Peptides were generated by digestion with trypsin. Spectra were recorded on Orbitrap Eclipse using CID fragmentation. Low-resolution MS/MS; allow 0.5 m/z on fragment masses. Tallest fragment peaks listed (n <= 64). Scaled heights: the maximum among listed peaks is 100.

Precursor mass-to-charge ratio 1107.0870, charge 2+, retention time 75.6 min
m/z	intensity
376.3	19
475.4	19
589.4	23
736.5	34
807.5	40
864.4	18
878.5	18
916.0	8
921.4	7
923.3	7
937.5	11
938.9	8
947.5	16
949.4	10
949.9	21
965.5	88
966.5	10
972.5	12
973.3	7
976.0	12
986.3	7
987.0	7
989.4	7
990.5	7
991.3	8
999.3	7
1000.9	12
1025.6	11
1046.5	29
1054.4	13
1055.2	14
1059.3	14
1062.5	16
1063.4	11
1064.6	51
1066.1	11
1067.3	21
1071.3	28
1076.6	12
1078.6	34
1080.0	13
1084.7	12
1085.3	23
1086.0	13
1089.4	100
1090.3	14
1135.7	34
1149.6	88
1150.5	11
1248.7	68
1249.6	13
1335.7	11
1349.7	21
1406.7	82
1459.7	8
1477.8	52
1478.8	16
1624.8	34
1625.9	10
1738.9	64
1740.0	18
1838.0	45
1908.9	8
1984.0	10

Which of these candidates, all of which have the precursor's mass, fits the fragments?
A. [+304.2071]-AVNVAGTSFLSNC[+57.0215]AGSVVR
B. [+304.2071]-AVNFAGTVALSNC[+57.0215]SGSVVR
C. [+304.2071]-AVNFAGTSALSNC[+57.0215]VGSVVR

Answer: B, [+304.2071]-AVNFAGTVALSNC[+57.0215]SGSVVR. Ion matches (b and y): 9 for A, 20 for B and 15 for C.

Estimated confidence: 0.99
Fragment assignments:
- 878.5: y8+
- 965.5: y9+
- 1078.6: y10+
- 1149.6: y11+
- 1248.7: y12+
- 1349.7: y13+
- 1406.7: y14+
- 1477.8: y15+
- 1624.8: y16+
- 1738.9: y17+
- 1838.0: y18+
- 376.3: b1+
- 475.4: b2+
- 589.4: b3+
- 736.5: b4+
- 807.5: b5+
- 864.4: b6+
- 1064.6: b8+
- 1135.7: b9+
- 1335.7: b11+
- 1459.7: y15-H2O+
- 1046.5: b8-H2O+
- 937.5: a7+
- 947.5: y9-H2O+ or b7-H2O+
- 966.5: y9+ isotope
- 1150.5: y11+ isotope
- 1249.6: y12+ isotope
- 1478.8: y15+ isotope
- 1625.9: y16+ isotope
- 1740.0: y17+ isotope